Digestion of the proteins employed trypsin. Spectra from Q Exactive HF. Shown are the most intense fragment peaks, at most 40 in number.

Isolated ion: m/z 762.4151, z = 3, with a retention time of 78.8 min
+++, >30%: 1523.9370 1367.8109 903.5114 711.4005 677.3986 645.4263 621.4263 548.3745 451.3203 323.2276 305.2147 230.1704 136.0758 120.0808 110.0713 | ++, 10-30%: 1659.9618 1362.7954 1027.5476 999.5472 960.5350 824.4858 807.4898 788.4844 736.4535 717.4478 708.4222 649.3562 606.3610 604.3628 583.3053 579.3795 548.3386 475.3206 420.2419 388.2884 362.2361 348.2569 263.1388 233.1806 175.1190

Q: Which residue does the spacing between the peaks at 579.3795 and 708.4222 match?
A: Between the peaks lies a gap of 129.0427, matching glutamate (E), for which the residue mass is 129.0426.

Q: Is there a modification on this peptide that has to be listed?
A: Reportable modification: yes; a TMTpro tag on K2 and a TMTpro tag on K13.

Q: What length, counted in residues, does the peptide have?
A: Residues: 13.

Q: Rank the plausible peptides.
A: YK[TMTpro]DIIDSFYQEQK[TMTpro] (near certain, 99%)

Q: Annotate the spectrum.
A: 120.0808: F immonium; 136.0758: Y immonium; 305.2147: tag ion; 451.3203: y1; 579.3795: y2; 708.4222: y3; 711.4005: b3; 824.4858: b4; 999.5472: y5

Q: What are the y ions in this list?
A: y1, y2, y3 and y5.